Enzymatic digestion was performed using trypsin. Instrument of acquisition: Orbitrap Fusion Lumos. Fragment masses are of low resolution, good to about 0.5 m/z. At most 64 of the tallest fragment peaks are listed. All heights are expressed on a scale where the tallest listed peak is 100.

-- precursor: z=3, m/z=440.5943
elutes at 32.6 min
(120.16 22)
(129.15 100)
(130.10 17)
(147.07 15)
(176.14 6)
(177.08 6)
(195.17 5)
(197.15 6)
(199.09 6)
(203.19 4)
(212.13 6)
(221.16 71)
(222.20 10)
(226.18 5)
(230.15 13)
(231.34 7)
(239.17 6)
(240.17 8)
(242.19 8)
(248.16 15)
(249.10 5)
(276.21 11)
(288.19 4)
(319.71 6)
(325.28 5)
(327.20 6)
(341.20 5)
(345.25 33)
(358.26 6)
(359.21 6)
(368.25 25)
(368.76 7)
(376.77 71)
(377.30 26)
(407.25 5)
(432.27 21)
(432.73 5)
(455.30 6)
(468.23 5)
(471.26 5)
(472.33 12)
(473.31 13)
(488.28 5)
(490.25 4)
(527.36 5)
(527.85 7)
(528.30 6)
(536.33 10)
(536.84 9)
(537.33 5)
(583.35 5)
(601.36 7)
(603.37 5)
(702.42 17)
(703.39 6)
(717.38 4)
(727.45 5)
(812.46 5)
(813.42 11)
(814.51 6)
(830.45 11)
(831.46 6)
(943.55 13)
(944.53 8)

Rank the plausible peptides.
TFKIQTQKPTK, probability 99%

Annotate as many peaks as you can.
y1 = 147.07, y2 = 248.16, y3 = 345.25, y4 = 473.31, y6 = 702.42, y7 = 830.45, y8 = 943.55, y9++ = 536.33, b3 = 377.30, b4 = 490.25, b8++ = 488.28, y1-H2O = 129.15, y2-H2O = 230.15, y3-H2O = 327.20, y4-H2O = 455.30, y5-H2O = 583.35, y7-H2O = 812.46, y7-NH3 = 813.42, a2 = 221.16, y8++ or b4-H2O = 472.33, immonium F = 120.16, y6 iso1 = 703.39, y7-NH3 iso1 = 814.51, y7 iso1 = 831.46, y8 iso1 = 944.53

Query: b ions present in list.
b3, b4 and b8.

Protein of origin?
Small ribosomal subunit protein uS3c (rps3, Q08365), residues 171 to 181.